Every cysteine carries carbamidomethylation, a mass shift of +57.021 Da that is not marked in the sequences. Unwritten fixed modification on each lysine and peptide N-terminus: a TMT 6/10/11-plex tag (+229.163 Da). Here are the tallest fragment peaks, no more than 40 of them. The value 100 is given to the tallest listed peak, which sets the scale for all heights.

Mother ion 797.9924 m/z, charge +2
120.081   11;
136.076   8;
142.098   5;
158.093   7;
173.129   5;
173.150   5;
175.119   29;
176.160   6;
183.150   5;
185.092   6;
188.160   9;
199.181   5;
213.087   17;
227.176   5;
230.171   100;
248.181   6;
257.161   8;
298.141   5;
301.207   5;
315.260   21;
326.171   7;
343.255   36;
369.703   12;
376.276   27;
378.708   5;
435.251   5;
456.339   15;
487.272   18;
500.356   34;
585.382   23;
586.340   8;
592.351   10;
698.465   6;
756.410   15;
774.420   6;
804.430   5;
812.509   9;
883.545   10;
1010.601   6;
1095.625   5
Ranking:
1) LLELNAPDIIVR	firm
Elemental formula: C70[13C]4H128N17[15N]O20
Mass error: +2.9 ppm
Bonds covered: 8 of 11
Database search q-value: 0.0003
Fragment ions:
120.081   11 [?];
136.076   8 [?];
142.098   5 [?];
158.093   7 [y1-NH3];
173.129   5 [?];
173.150   5 [?];
175.119   29 [y1];
176.160   6 [?];
183.150   5 [?];
185.092   6 [?];
188.160   9 [?];
199.181   5 [?];
213.087   17 [?];
227.176   5 [?];
230.171   100 [whole tag];
248.181   6 [?];
257.161   8 [y2-NH3];
298.141   5 [?];
301.207   5 [?];
315.260   21 [a1];
326.171   7 [PDI internal];
343.255   36 [b1];
369.703   12 [?];
376.276   27 [?];
378.708   5 [?];
435.251   5 [?];
456.339   15 [b2];
487.272   18 [?];
500.356   34 [y4];
585.382   23 [b3];
586.340   8 [?];
592.351   10 [?];
698.465   6 [b4];
756.410   15 [?];
774.420   6 [?];
804.430   5 [?];
812.509   9 [b5];
883.545   10 [b6];
1010.601   6 [y9];
1095.625   5 [b8]

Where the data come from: Protein cleavage by trypsin. MS2 spectra: HCD, acquired on Q Exactive HF.